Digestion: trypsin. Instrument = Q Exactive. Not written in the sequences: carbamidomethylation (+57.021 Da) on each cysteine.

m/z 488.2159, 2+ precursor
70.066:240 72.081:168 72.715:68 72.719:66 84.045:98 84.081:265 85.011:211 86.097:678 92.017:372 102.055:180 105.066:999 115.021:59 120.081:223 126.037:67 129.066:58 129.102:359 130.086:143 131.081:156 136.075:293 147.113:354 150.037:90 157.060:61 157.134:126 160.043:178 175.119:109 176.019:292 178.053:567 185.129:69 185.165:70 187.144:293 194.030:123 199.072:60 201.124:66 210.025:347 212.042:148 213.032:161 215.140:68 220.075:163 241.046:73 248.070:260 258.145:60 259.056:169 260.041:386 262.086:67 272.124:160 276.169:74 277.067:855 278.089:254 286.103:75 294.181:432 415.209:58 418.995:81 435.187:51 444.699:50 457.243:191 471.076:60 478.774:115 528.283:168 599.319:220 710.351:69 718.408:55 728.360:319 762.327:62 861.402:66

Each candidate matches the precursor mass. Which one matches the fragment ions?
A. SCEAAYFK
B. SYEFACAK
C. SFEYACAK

A

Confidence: 0.99
Fragment assignments:
147.113 → y1
294.181 → y2
457.243 → y3
528.283 → y4
599.319 → y5
728.360 → y6
444.699 → y7++
248.070 → b2
129.102 → y1-H2O
130.086 → y1-NH3
276.169 → y2-H2O
710.351 → y6-H2O
220.075 → a2
272.124 → internal EAA
435.187 → internal EAAY
84.045 → Imm-E-H2O
84.081 → Imm-K-NH3
102.055 → Imm-E
120.081 → Imm-F
136.075 → Imm-Y